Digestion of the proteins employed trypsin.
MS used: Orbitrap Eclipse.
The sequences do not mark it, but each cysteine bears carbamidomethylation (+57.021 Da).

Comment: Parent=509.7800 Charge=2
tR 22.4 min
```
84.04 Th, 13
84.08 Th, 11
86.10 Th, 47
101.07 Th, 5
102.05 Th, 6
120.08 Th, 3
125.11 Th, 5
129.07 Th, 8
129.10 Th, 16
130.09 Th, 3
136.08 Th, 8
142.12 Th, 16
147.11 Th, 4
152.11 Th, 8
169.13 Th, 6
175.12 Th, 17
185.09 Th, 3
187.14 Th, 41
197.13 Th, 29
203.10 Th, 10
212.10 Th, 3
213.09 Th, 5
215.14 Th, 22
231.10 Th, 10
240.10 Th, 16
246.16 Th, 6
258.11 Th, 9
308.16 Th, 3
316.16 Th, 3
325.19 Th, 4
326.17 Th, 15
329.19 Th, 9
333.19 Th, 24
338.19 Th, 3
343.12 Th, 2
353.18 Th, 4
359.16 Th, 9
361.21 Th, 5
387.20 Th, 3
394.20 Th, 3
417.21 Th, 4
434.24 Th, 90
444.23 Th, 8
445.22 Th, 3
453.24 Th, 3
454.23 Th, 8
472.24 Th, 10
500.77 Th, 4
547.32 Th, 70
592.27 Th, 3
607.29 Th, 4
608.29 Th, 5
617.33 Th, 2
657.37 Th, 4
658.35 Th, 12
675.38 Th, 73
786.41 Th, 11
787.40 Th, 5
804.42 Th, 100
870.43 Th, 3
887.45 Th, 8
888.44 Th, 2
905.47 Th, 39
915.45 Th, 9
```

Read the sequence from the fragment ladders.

From precursor m/z 509.7800 and charge 2+, the neutral mass comes to 1017.545 Da.

From the C-terminus, the y series, with water plus one proton (19.018) as its origin:
y1 175.12: +156.10 = R
y2 246.16: +71.04 = A
y3 333.19: +87.03 = S
y4 434.24: +101.05 = T
y5 547.32: +113.08 = L/I
y6 675.38: +128.06 = Q
y7 804.42: +129.04 = E
y8 905.47: +101.05 = T
Intact peptide (MH+) less the final y ion: 113.08 = L/I

The b ions, taken from the N-terminus, build up from a proton (1.007):
b2 215.14: +214.13 = a mass that would fit L/I + T
b4 472.24: +257.10 = a mass that would fit A + W, or C(+57.02) + P, or E + Q

We match the spectrum to LTEQITSAR, calculated mass 1017.545 Da. Telling L from I takes more than these masses.

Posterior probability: 99%
Fragment ions: immonium E-18 (84.04) | immonium L/I (86.10) | immonium Q (101.07) | immonium E (102.05) | y1 (175.12) | a2 (187.14) | b2-18 (197.13) | internal TE-28 (203.10) | internal TE-18 (213.09) | b2 (215.14) | internal TE (231.10) | internal EQ-18 (240.10) | y2 (246.16) | internal EQ (258.11) | y3-17 (316.16) | b3-18 (326.17) | y6-18^2+ (329.19) | y3 (333.19) | y6^2+ (338.19) | internal TEQ (359.16) | y7-17^2+ (394.20) | y4-17 (417.21) | y4 (434.24) | y8-18^2+ (444.23) | y8^2+ (453.24) | b4-18 (454.23) | b4 (472.24) | y5 (547.32) | y6-18 (657.37) | y6-17 (658.35) | y6 (675.38) | y7-18 (786.41) | y7-17 (787.40) | y7 (804.42) | y8-18 (887.45) | y8-17 (888.44) | y8 (905.47)